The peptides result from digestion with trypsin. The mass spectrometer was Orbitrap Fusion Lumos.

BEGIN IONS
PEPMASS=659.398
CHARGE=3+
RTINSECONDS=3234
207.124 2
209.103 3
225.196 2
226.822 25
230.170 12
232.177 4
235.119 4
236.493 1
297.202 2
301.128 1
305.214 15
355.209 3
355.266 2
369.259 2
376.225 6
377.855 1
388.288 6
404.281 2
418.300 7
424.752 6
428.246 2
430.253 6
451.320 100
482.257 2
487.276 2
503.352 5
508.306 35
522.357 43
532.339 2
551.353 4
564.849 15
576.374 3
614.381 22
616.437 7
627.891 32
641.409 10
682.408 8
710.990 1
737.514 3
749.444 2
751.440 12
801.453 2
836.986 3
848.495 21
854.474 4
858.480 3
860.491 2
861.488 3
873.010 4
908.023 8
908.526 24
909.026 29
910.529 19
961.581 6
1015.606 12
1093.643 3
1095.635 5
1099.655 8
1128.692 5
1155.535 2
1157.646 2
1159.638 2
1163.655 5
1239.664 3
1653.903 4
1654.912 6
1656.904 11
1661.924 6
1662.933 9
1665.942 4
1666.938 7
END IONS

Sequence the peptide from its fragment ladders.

The precursor m/z of 659.398 at charge 3+ translates to a neutral mass of 1975.172 Da.

The y-ion series, read from the C-terminus, with a start of 19.018 (water plus a proton):
y1 451.320: +432.302 = K(+304.21)
y2 614.381: +163.061 = Y
y3 751.440: +137.059 = H
y4 848.495: +97.055 = P
y5 961.581: +113.086 = L/I
y7 1239.664: +278.083 = maybe D + Y, or M + M(+15.99); order not shown
Remainder from the last y ion to MH+: 736.52 = K(+304.21) with the terminal +304.21

b series, reading in from the N-terminus, initial value a proton (1.007):
b1 737.514: +736.507 = K(+304.21) with the terminal +304.21
b3 1015.606: +278.092 = maybe D + Y, or F + M, or M + M(+15.99); order not shown
b4 1128.692: +113.086 = L/I

Reading, N- to C-terminus: (+304.21)-K(+304.21){278.092}LPHYK(+304.21) (unresolved stretches are given as masses). I and L are not distinguished.

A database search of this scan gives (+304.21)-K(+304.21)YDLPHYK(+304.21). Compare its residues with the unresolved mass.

278.092: YD, 278.090 by calculation
Total: 1975.171 Da calculated, 1975.172 Da from the precursor.

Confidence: high
Fragment matches: intact tag (305.214), b1^2 (369.259), y3^2 (376.225), y4^2 (424.752), y1 (451.320), b3^2 (508.306), b4^2 (564.849), y2 (614.381), b1 (737.514), y3 (751.440), y4 (848.495), y5 (961.581), b3 (1015.606), b4 (1128.692), y7 (1239.664)